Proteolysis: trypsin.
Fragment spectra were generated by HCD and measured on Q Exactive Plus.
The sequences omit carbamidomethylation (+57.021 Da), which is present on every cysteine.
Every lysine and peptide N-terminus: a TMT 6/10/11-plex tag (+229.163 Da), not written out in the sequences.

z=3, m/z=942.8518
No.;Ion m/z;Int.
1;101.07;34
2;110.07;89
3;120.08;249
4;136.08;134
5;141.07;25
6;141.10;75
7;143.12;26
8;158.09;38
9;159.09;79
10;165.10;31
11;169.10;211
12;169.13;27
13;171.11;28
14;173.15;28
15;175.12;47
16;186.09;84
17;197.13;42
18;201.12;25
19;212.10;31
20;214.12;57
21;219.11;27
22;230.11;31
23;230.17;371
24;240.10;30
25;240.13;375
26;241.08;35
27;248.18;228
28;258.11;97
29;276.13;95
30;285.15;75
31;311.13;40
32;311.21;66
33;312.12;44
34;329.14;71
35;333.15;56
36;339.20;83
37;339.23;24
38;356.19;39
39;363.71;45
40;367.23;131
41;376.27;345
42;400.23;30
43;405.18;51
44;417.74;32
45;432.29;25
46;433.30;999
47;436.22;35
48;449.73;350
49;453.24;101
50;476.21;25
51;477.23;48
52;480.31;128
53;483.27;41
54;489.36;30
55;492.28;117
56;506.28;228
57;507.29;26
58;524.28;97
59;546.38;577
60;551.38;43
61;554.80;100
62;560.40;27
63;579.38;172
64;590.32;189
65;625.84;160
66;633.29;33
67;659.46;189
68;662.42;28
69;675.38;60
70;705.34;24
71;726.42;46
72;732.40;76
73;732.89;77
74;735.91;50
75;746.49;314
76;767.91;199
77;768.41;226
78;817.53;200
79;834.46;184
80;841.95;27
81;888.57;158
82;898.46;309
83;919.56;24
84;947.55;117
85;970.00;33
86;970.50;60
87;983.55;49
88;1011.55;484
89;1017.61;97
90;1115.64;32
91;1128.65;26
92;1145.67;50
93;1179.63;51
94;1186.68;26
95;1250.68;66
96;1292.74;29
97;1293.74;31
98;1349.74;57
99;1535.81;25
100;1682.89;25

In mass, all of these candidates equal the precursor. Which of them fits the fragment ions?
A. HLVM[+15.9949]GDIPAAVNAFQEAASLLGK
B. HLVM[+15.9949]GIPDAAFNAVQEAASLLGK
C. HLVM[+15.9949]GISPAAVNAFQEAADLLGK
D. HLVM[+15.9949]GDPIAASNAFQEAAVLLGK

A, i.e. HLVM[+15.9949]GDIPAAVNAFQEAASLLGK. The b and y ions that match come to 29 for A, 20 for B, 11 for C and 16 for D.

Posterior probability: 99%
Interpreted peaks: y1 (376.27); y2 (433.30); y3 (546.38); y4 (659.46); y5 (746.49); y6 (817.53); y7 (888.57); y8 (1017.61); y9 (1145.67); y10 (1292.74); b1 (367.23); b2 (480.31); b3 (579.38); b4 (726.42); b4²⁺ (363.71); b6 (898.46); b6²⁺ (449.73); b7 (1011.55); b7²⁺ (506.28); b8²⁺ (554.80); b9 (1179.63); b9²⁺ (590.32); b10 (1250.68); b10²⁺ (625.84); b11 (1349.74); b11²⁺ (675.38); b12²⁺ (732.40); b13²⁺ (767.91); b16²⁺ (970.00); y9-NH3 (1128.65); b4-CH4SO (662.42); b6-CH4SO (834.46); b7-CH4SO (947.55); b9-CH4SO (1115.64); b10-CH4SO (1186.68); a1 (339.23); a3 (551.38); a7 (983.55); internal-PA-CO (141.10); internal-AV-CO (143.12); internal-NA-CO (158.09); internal-PA (169.10); internal-AV (171.11); internal-NA (186.09); internal-SL (201.12); internal-AAS-H2O (212.10); internal-VN (214.12); internal-AF (219.11); internal-AAS (230.11); internal-QE-H2O (240.10); internal-PAA (240.13); internal-QE (258.11); internal-FQ (276.13); internal-AVN (285.15); internal-QEA-H2O (311.13); internal-QEA (329.14); internal-NAF (333.15); internal-PAAV (339.20); internal-AAVN (356.19); internal-FQE (405.18); internal-PAAVN (453.24); internal-AFQE (476.21); internal-PAAVNA (524.28); immonium Q (101.07); immonium H (110.07); immonium F (120.08); whole tag (230.17); b12²⁺ isotope (732.89); b13²⁺ isotope (768.41); b16²⁺ isotope (970.50); y10 isotope (1293.74)